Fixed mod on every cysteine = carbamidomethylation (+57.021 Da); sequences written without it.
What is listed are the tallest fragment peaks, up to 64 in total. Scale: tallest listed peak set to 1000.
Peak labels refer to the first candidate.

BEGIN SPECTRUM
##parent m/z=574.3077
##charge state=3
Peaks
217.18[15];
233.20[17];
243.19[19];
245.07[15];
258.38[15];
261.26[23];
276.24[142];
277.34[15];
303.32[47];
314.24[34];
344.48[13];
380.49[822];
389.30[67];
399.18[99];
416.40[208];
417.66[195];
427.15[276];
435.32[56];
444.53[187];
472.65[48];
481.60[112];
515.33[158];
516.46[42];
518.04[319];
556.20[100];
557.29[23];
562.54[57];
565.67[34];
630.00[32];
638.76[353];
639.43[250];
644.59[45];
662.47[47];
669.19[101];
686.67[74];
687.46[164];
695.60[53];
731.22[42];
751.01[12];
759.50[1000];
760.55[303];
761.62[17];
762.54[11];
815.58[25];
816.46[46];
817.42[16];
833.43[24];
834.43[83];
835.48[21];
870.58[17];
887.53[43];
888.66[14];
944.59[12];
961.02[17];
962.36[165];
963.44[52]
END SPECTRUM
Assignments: 261.26 -> b_2; 303.32 -> y_2; 314.24 -> b_3-H2O; 380.49 -> y_6 2+; 399.18 -> y_3-NH3; 416.40 -> y_3; 417.66 -> b_7 2+; 427.15 -> b_4-H2O; 444.53 -> y_7 2+; 481.60 -> b_8 2+; 515.33 -> y_4; 516.46 -> y_4 isotope; 518.04 -> y_8 2+; 556.20 -> b_5-H2O; 557.29 -> b_5-H2O isotope; 630.00 -> y_10-H2O 2+; 638.76 -> y_10 2+; 662.47 -> y_5; 687.46 -> b_6; 695.60 -> y_11 2+; 731.22 -> y_12 2+; 759.50 -> y_6; 760.55 -> y_6 isotope; 816.46 -> b_7-H2O; 817.42 -> b_7-H2O isotope; 834.43 -> b_7; 835.48 -> b_7 isotope; 887.53 -> y_7; 888.66 -> y_7 isotope; 962.36 -> b_8; 963.44 -> b_8 isotope
Rank 1: EMAIELFQPFVIQR
Match confidence: 0.99
Close rivals: none
Theoretical neutral mass: 1719.9018 Da
Share of listed intensity explained: 82%
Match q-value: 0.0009
Observed mass: 1719.901 Da
Residues the ladder does not order: E1-M2, E5-L6, Q13-R14

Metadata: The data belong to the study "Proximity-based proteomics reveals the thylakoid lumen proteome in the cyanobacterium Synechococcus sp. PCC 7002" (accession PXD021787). Species in the dataset: Synechococcus sp. and Picosynechococcus sp. PCC 7002. Experimental condition: strain: PCC 7002; material: cells; medium: A+ medium, 37 °C, continuous light; treatment: biotin-phenol 2.5 mM 30 min then H2O2 10 mM 1 min (APEX2 labelling); extract: streptavidin enrichment of biotinylated proteins, on-bead trypsin digest. enzyme=trypsin. Instrument of acquisition: Q Exactive HF-X. MS2 resolution: low (0.5 m/z tolerance).